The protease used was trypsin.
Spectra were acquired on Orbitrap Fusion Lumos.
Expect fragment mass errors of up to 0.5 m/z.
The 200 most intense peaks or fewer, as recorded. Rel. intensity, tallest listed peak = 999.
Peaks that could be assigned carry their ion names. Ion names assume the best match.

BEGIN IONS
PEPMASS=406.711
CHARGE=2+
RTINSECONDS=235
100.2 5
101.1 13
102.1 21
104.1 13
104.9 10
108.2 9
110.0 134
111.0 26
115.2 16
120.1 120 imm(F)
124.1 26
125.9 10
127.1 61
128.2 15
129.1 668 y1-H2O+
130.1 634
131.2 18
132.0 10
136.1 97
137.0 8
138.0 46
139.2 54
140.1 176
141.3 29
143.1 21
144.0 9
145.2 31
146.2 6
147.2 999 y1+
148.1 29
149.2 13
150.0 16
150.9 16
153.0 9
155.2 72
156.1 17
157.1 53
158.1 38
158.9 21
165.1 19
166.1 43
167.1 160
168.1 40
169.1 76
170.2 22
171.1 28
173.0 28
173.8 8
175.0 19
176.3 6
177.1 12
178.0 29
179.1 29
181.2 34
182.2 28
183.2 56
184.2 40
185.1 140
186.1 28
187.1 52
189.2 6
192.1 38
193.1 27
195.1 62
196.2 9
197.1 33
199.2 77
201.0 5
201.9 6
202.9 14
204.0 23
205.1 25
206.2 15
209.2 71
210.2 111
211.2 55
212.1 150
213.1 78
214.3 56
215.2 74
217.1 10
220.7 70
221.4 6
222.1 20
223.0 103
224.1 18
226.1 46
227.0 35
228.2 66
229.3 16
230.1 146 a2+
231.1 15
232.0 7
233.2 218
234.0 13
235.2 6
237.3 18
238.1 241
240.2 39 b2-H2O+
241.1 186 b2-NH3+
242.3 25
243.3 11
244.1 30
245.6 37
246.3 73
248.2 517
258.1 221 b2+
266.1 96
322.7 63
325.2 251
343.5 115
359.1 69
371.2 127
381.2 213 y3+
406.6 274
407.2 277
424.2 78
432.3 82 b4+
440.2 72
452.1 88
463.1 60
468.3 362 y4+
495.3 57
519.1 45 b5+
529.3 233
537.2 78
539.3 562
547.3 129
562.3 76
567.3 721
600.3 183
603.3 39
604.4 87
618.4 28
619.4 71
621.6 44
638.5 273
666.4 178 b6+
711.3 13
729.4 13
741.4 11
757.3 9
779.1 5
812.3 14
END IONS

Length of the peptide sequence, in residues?
Residue count: 7.

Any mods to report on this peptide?
No.

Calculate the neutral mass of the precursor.
811.407 Da, where the mass equals 2 times (m/z − 1.00728).

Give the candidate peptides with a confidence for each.
KESSSFK (confidence 85%)

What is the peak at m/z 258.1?
The signal at m/z 258.1 corresponds to b2+, namely the first 2 residues (KE), charge 1+.

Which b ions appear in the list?
b2, b4, b5 and b6.

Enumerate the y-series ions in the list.
y1, y3 and y4.

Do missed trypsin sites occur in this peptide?
The peptide has 1, after K1.